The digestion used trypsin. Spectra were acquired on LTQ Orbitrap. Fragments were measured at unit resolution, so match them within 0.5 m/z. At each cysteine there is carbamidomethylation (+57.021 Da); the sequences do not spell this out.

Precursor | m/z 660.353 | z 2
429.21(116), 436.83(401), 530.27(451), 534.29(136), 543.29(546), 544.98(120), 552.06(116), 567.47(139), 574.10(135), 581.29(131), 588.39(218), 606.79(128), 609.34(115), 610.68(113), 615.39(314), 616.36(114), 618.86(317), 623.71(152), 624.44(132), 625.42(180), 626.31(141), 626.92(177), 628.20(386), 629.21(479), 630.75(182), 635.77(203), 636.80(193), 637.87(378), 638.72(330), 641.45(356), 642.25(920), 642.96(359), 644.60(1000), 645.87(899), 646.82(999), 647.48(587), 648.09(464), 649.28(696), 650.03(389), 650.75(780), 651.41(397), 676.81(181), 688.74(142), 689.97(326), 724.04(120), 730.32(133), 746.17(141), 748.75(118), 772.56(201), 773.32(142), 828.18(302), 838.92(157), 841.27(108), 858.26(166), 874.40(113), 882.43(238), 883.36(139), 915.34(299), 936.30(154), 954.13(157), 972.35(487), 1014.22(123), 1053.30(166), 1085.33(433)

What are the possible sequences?
AYLNQTVTEFK[+6.0201] - confident

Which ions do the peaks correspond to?
429.21 (y_3) | 530.27 (y_4) | 543.29 (y_9(2+)) | 629.21 (y_5) | 651.41 (p-18(2+)) | 730.32 (y_6) | 841.27 (y_7-17) | 858.26 (y_7) | 874.40 (b_8-17) | 972.35 (y_8) | 1085.33 (y_9)

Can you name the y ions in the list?
y3, y4, y5, y6, y7, y8 and y9.